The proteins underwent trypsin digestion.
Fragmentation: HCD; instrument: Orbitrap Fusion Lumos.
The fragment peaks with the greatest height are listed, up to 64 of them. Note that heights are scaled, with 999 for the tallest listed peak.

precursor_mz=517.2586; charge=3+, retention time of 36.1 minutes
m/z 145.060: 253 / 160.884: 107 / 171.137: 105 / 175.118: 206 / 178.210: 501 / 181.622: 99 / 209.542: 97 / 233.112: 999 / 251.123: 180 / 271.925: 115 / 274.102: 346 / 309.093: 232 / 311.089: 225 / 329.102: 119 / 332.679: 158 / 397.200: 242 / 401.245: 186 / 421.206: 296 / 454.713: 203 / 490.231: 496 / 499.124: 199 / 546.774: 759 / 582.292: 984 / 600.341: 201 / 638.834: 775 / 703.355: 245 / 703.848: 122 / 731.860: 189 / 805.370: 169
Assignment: SGELAIADEFGRER
Est. probability: 0.99
Modifications: none
Elemental formula: C65H104N20O24
Calculated mass: 1548.7532 Da
Error: +0.5 ppm
Share of listed intensity explained: 55%
Bonds covered: 10 of 13
Stretches of unproven order: F10-E13
Assigned peaks:
145.060 b2
175.118 y1
274.102 b3
332.679 y5^2+
397.200 y6^2+
454.713 y7^2+
490.231 y8^2+
546.774 y9^2+
582.292 y10^2+
638.834 y11^2+
703.355 y12^2+
731.860 y13^2+